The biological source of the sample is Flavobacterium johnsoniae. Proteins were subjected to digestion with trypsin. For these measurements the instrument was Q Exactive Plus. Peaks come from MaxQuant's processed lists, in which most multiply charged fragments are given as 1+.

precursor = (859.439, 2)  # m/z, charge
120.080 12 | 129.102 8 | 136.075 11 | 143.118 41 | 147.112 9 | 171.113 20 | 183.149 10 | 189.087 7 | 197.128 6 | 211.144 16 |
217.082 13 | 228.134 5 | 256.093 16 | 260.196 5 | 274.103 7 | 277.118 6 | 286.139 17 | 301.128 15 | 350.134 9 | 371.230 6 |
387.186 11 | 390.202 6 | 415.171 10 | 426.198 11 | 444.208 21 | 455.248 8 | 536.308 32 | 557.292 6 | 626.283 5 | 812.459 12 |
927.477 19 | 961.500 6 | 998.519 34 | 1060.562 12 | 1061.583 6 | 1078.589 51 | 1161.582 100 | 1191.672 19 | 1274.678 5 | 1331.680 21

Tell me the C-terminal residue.
Lysine (K).

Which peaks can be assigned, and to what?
{"120.080": "immonium F", "129.102": "y1-H2O", "136.075": "immonium Y", "143.118": "a2", "147.112": "y1", "171.113": "b2", "189.087": "int DT-CO", "217.082": "int DT", "256.093": "int DTG-H2O", "260.196": "y2", "274.103": "int DTG", "277.118": "int FE", "286.139": "b3", "350.134": "int YAD", "371.230": "y3-H2O", "387.186": "b4", "390.202": "int IFE", "426.198": "b5-H2O", "444.208": "b5", "536.308": "y4", "557.292": "b6", "812.459": "y6", "927.477": "y7", "998.519": "y8", "1161.582": "y9", "1274.678": "y10", "1331.680": "y11"}

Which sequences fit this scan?
GIDTGIYADYIFELK
Assignment confidence: 0.99

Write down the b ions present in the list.
b2, b3, b4, b5 and b6.

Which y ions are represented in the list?
y1, y2, y4, y6, y7, y8, y9, y10 and y11.

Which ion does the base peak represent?
The ion observed at m/z 1161.582 is y9. It represents the last 9 residues (YADYIFELK), charge 1+.

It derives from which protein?
DUF4348 domain-containing protein (SAMN05444388_11051, A0A1M5SLU8), residues 102 to 116.